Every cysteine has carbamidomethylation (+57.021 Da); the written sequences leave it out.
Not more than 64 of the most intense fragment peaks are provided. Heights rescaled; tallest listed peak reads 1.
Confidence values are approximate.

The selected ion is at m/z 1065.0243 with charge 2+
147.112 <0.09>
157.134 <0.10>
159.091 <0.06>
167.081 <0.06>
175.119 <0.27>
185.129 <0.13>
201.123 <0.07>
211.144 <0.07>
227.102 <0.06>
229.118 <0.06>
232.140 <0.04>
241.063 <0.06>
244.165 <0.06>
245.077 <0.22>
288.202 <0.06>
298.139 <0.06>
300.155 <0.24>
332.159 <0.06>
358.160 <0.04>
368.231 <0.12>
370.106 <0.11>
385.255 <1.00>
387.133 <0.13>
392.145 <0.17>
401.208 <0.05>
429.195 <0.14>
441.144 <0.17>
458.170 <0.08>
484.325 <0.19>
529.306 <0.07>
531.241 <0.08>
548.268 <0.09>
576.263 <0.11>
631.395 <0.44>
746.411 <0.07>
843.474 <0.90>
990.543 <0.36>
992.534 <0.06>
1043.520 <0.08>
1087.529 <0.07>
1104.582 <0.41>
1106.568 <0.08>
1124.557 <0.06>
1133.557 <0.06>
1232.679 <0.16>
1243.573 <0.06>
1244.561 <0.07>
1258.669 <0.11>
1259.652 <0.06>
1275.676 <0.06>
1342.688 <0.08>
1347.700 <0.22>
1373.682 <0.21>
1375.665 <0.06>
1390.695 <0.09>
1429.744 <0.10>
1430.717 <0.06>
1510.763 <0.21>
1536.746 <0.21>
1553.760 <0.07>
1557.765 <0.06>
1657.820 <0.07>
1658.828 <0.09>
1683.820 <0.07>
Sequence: ALDEFYDK(+43.01)NFPDFVPLR - 90%
Mass error: +3.5 ppm | Backbone bonds with an ion: 15 of 16 | From protein: H(+)-transporting two-sector ATPase (DPMN_076051, A0A9D3YIE1) | Location: 465-481 | Species: Dreissena polymorpha | Precursor neutral mass: 2128.034 Da | Order not fixed by the main ion series: A1-L2
Assigned peaks:
147.112 <0.09> = none
157.134 <0.10> = a2
159.091 <0.06> = none
167.081 <0.06> = none
175.119 <0.27> = y1
185.129 <0.13> = b2
201.123 <0.07> = int(LD-CO)
211.144 <0.07> = int(PL)
227.102 <0.06> = none
229.118 <0.06> = int(LD)
232.140 <0.04> = none
241.063 <0.06> = none
244.165 <0.06> = none
245.077 <0.22> = int(DE)
288.202 <0.06> = y2
298.139 <0.06> = none
300.155 <0.24> = b3
332.159 <0.06> = none
358.160 <0.04> = int(LDE)
368.231 <0.12> = y3-NH3
370.106 <0.11> = none
385.255 <1.00> = y3
387.133 <0.13> = none
392.145 <0.17> = int(DEF)
401.208 <0.05> = none
429.195 <0.14> = b4
441.144 <0.17> = none
458.170 <0.08> = none
484.325 <0.19> = y4
529.306 <0.07> = none
531.241 <0.08> = none
548.268 <0.09> = a5
576.263 <0.11> = b5
631.395 <0.44> = y5
746.411 <0.07> = y6
843.474 <0.90> = y7
990.543 <0.36> = y8
992.534 <0.06> = none
1043.520 <0.08> = none
1087.529 <0.07> = none
1104.582 <0.41> = y9
1106.568 <0.08> = none
1124.557 <0.06> = none
1133.557 <0.06> = none
1232.679 <0.16> = none
1243.573 <0.06> = none
1244.561 <0.07> = none
1258.669 <0.11> = y10-NH3
1259.652 <0.06> = none
1275.676 <0.06> = y10
1342.688 <0.08> = none
1347.700 <0.22> = none
1373.682 <0.21> = y11-NH3
1375.665 <0.06> = none
1390.695 <0.09> = y11
1429.744 <0.10> = none
1430.717 <0.06> = none
1510.763 <0.21> = none
1536.746 <0.21> = y12-NH3
1553.760 <0.07> = y12
1557.765 <0.06> = none
1657.820 <0.07> = none
1658.828 <0.09> = none
1683.820 <0.07> = y13-NH3

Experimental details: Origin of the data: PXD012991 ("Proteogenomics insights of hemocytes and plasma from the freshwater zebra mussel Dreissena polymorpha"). Source organism: Dreissena polymorpha. The proteins underwent trypsin digestion. Instrument for these spectra: Q Exactive.